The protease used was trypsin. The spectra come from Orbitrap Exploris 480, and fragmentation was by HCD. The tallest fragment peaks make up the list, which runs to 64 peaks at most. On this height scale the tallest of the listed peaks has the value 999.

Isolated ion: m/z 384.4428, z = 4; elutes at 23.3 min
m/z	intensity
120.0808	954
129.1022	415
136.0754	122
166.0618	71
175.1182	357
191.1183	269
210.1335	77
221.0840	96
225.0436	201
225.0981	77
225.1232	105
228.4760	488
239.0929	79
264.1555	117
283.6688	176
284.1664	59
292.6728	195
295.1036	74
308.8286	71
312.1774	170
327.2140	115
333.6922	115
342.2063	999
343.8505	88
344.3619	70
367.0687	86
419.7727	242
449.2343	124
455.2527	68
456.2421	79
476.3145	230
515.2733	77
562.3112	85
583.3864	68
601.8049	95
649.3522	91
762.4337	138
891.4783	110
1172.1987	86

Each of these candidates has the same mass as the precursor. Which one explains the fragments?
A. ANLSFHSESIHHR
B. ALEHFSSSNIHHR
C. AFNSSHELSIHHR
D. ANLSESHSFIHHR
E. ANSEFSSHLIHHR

The answer is C, AFNSSHELSIHHR. Per candidate, the matched b and y ions number 6 for A, 5 for B, 9 for C, 5 for D and 5 for E.

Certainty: 0.99
Assigned peaks:
  120.0808 Imm-F
  175.1182 y1
  191.1183 a2
  225.1232 y3^2
  312.1774 y2
  449.2343 y3
  562.3112 y4
  601.8049 y10^2
  649.3522 y5
  762.4337 y6
  891.4783 y7